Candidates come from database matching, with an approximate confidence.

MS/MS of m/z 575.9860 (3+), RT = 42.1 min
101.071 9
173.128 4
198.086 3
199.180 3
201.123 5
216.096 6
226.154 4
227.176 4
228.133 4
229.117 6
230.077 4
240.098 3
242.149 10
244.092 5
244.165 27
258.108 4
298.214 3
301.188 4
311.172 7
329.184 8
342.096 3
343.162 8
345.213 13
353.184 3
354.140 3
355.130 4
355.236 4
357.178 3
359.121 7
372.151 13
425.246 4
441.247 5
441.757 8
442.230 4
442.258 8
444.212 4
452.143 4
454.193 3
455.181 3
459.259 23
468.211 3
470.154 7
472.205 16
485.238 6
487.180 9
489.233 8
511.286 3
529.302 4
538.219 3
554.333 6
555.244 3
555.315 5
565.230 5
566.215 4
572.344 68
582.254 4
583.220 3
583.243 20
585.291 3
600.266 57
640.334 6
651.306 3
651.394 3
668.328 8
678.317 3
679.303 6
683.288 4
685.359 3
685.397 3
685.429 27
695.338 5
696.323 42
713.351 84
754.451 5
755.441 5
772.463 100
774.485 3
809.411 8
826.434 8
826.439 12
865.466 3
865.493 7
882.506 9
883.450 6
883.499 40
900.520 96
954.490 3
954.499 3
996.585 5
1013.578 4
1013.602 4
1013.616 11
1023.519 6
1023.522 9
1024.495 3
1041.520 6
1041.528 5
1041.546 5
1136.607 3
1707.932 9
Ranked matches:
- LDNEQIIQSLLNTPK (prob. 99%)
Elemental formula: C75H128N20O26 | Backbone bonds with an ion: 12 of 14 | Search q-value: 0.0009 | Neutral mass: 1724.936 Da
What each peak is: imm(Q) (101.071), II-CO internal (199.180), a2 (201.123), y2-H2O (226.154), II internal (227.176), LN internal (228.133), b2 (229.117), DN internal (230.077), EQ-H2O internal (240.098), QI internal (242.149), NE internal (244.092), y2 (244.165), EQ internal (258.108), IQS-H2O internal (311.172), IQS internal (329.184), b3 (343.162), y3 (345.213), NEQ-H2O internal (354.140), QII internal (355.236), DNE internal (359.121), NEQ internal (372.151), y4-H2O (441.247), y8-H2O(2+) (441.757), y4-NH3 (442.230), y8-H2O(2+) 13C (442.258), a4 (444.212), b4-H2O (454.193), b4-NH3 (455.181), y4 (459.259), b4 (472.205), NEQI internal (485.238), DNEQ internal (487.180), y5-H2O (554.333), y5-NH3 (555.315), y5 (572.344), b5-H2O (582.254), b5-NH3 (583.243), b5 (600.266), a6 (685.359), y6 (685.429), b6-H2O (695.338), b6-NH3 (696.323), b6 (713.351), y7-H2O (754.451), y7-NH3 (755.441), y7 (772.463), b7-NH3 (809.411), b7 (826.434), y8-H2O (882.506), y8-NH3 (883.499), y8 (900.520), b8 (954.490), y9-NH3 (996.585), y9 (1013.602), b9-H2O (1023.519), b9-NH3 (1024.495), b9 (1041.520), b10-H2O (1136.607)

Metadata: The sample derives from Schistosoma haematobium. Experimental condition: strain: Egyptian strain. Protease: trypsin. What were the spectra measured on? TripleTOF 5600.